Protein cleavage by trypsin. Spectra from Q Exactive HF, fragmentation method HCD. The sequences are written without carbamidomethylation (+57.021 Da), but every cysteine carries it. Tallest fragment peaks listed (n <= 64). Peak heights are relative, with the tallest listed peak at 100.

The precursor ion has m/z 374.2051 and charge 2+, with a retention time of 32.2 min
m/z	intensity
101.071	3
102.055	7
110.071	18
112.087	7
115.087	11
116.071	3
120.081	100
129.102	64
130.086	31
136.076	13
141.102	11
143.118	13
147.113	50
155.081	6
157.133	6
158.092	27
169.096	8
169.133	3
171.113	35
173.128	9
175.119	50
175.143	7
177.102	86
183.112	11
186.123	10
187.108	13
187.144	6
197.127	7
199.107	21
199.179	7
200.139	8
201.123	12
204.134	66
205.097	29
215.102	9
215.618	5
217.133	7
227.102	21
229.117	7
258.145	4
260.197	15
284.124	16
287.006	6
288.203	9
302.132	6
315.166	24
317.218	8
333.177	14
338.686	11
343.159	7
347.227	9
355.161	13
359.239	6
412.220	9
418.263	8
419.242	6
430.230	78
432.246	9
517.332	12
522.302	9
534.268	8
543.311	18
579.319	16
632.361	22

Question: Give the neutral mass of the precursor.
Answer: Taking the proton mass 1.00728 off the m/z and then multiplying by 2 gives 746.396 Da.

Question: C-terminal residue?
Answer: Lysine, symbol K.

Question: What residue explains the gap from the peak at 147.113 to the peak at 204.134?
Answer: They sit 57.021 apart, and that matches glycine (G) (residue mass 57.021).

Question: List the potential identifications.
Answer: GFIPEGK
Certainty: high, 95%

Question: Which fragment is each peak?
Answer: immonium E = 102.055, immonium F = 120.081, y1-H2O = 129.102, y1-NH3 = 130.086, y1 = 147.113, a2 = 177.102, y2-H2O = 186.123, y2-NH3 = 187.108, internal-PE-CO = 199.107, y2 = 204.134, b2 = 205.097, y4(2+) = 215.618, internal-PE = 227.102, internal-PEG = 284.124, y3-H2O = 315.166, y3 = 333.177, y4-H2O = 412.220, y4 = 430.230, y5 = 543.311

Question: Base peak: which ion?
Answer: At m/z 120.081: immonium F, corresponding to the immonium ion of phenylalanine.

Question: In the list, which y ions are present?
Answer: y1, y2, y3, y4 and y5.

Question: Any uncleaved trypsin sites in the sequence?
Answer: No missed sites.

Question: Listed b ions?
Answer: b2.